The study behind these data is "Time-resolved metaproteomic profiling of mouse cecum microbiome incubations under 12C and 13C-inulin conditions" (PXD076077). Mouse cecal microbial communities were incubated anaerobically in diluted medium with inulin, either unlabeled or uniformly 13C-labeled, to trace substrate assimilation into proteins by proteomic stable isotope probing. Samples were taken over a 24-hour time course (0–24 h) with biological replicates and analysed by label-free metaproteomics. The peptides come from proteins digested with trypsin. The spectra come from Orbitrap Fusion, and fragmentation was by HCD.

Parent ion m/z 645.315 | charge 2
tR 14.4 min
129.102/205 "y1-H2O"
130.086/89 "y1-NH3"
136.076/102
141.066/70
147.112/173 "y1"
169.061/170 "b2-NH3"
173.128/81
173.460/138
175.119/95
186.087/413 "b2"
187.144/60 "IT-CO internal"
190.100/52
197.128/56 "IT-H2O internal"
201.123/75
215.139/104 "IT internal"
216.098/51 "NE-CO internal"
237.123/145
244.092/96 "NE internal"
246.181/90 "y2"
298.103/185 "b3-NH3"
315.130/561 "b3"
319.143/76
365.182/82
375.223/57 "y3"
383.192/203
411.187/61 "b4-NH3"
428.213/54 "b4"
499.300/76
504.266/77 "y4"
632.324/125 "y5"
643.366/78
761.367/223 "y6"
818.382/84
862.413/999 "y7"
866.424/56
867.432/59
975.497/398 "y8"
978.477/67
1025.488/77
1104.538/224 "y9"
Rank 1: ANEITEQEEVK
Probability: 0.99
PTMs: none
Formula: C53H88N14O23
Share of listed intensity explained: 73%
Precursor neutral mass: 1288.615 Da
Residues the ladder does not order: A1-N2